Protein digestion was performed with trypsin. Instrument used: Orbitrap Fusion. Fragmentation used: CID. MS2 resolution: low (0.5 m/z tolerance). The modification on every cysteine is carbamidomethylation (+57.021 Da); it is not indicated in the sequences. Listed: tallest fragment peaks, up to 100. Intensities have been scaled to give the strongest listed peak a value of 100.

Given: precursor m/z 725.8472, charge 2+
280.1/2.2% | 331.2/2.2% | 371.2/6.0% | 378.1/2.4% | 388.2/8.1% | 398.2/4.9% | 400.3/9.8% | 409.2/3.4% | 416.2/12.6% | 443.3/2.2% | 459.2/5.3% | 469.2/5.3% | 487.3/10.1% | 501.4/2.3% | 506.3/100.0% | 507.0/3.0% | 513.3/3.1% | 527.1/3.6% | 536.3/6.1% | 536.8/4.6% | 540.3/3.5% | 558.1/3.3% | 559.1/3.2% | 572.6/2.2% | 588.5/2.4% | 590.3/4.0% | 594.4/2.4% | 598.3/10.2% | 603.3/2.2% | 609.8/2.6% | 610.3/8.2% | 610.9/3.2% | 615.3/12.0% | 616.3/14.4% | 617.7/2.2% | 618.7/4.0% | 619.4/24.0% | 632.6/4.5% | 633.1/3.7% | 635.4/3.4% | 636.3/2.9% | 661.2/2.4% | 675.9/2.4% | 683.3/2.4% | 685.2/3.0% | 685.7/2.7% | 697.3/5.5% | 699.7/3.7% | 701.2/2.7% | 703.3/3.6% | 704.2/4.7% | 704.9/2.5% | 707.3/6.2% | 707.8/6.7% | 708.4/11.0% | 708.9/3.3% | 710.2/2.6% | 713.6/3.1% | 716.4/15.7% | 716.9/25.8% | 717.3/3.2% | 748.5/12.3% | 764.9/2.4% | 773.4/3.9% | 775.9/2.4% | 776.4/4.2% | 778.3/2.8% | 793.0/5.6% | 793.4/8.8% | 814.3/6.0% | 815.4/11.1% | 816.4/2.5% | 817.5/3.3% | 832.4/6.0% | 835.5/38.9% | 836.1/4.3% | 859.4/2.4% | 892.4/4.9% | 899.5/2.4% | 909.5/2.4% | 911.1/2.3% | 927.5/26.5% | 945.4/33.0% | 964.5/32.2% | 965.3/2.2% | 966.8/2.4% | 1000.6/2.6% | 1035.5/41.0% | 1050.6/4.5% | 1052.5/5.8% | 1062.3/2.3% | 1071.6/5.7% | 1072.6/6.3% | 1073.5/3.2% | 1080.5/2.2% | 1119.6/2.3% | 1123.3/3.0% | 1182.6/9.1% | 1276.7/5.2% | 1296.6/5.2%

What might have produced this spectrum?
GPGGFAESELPSFR
ID confidence: 0.99

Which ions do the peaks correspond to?
a(5) 388.2
b(5)-H2O 398.2
y(3) 409.2
b(5) 416.2
a(6) 459.2
b(6)-H2O 469.2
b(6) 487.3
y(4) 506.3
b(7)-H2O 598.3
b(7) 616.3
y(5) 619.4
b(8)-H2O 685.2
b(8) 703.3
parent-H2O++ 716.9
y(6) 748.5
b(9)-H2O 814.3
y(7)-H2O 817.5
b(9) 832.4
y(7) 835.5
b(10)-H2O 927.5
b(10) 945.4
y(8) 964.5
y(9) 1035.5
y(10) 1182.6
b(13) 1276.7
y(12) 1296.6